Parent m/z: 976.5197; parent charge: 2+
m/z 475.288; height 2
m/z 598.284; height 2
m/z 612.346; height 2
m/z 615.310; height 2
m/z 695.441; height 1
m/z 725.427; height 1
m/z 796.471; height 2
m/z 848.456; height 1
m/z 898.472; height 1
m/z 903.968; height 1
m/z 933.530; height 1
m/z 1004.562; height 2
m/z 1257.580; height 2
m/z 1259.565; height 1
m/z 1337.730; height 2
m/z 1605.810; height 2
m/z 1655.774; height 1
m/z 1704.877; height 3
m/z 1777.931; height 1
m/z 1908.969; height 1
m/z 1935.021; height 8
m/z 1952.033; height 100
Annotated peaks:
* 475.29 = y4
* 612.35 = y5
* 725.43 = y6
* 796.47 = y7
* 933.53 = y8
* 1004.56 = y9
* 1337.73 = y12
* 898.47 = y17²⁺
* 615.31 = b7
* 1605.81 = b16
* 1704.88 = b17
* 1777.93 = y17-H2O
* 598.28 = b7-NH3
* 1952.03 = p
Sequence: GVTSGNVGYLAHAIHQVTK 0.99
Modifications: none
Monoisotopic mass: 1951.0276 Da
Mass error: -1.4 ppm
Matched intensity: 88%
Backbone bonds with an ion: 10 of 18
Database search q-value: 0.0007
Species: Mus musculus
Precursor neutral mass: 1951.025 Da
Termini: one end was not made by the enzyme
Residues the ladder does not order: G1-V2, T3-V7, G8-L10, T18-K19

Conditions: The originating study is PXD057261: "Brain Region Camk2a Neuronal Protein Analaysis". The sample comes from Mus musculus. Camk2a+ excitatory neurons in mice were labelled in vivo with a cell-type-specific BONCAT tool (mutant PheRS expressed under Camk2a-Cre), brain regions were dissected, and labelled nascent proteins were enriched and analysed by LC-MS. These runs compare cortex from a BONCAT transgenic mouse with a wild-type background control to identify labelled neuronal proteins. Brain tissue sonicated in urea/SDS lysis buffer, lipid and nucleic acid removal, pre-clearing, enrichment of azide-labelled proteins on DBCO agarose beads, digestion, desalting; nanoElute C18 25 cm, 32 min gradient, timsTOF Pro DDA-PASEF. Sample conditions: extract: BONCAT-labelled protein enrichment (DBCO beads). Cleavage enzyme: trypsin. Analysis was carried out on timsTOF Pro.